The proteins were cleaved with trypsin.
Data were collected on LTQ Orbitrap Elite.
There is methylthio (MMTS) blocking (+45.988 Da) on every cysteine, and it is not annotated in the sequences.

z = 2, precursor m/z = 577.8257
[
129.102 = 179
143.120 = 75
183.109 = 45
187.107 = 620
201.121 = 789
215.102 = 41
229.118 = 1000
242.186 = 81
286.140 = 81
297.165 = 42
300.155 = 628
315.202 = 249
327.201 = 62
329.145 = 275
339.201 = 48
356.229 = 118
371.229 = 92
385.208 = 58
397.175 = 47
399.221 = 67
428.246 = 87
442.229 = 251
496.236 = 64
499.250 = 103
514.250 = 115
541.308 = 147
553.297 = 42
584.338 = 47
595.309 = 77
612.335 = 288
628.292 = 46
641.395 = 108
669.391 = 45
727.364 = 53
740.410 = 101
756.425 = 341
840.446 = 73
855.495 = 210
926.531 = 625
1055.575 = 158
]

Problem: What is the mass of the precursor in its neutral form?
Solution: 1153.637 Da, obtained as 2 × (m/z − 1.00728).

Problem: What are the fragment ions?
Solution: 187.107 (y2), 201.121 (a2), 215.102 (VD internal), 229.118 (b2), 242.186 (LK internal), 286.140 (AVD internal), 300.155 (b3), 315.202 (y3), 327.201 (VNL internal), 329.145 (DVN internal), 356.229 (NLK internal), 371.229 (a4), 385.208 (AVDV internal), 399.221 (b4), 428.246 (y8(2+)), 442.229 (DVNL internal), 496.236 (b5-18), 514.250 (b5), 595.309 (b6-18), 641.395 (y6), 727.364 (b7), 756.425 (y7), 840.446 (b8), 855.495 (y8), 926.531 (y9), 1055.575 (y10)

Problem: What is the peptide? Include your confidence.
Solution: VEAVDVNLKPA (99%)

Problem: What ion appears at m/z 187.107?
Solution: m/z 187.107 is identified as y2, representing the last 2 residues (PA), charge 1+.

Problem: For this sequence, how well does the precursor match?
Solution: That is an error of +2.2 ppm, since the calculated m/z is 577.8244.

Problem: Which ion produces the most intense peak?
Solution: m/z 229.118 is due to b2, that is, the first 2 residues (VE), charge 1+.

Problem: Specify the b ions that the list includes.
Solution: b2, b3, b4, b5, b7 and b8.